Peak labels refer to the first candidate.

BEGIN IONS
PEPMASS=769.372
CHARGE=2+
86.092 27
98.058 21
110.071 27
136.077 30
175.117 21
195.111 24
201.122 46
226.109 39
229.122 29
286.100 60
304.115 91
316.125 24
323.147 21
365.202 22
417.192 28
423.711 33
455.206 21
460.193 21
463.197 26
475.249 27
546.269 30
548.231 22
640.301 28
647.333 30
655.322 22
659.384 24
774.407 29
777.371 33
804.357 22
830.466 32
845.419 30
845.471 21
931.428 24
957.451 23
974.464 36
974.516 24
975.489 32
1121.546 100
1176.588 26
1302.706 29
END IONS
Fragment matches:
  475.249 y4
  659.384 y6
  774.407 y7
  974.464 y9
  1121.546 y10
  304.115 b3
  417.192 b4
  957.451 y9-NH3
  286.100 b3-H2O
Best match: TSDIFEADIANDVK
ID confidence: fairly high
Modified residues: none
Intensity explained: 33%
Measured neutral mass: 1536.729 Da
Order not fixed by the main ion series: T1-D3, E6-A7, I9-A10, N11-K14

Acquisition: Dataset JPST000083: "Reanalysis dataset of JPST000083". Sample from Homo sapiens. Conditions of this sample: strain: 414C2 induced pluripotent stem cell line; material: cells. Cleavage enzyme: trypsin. Run on TripleTOF 5600.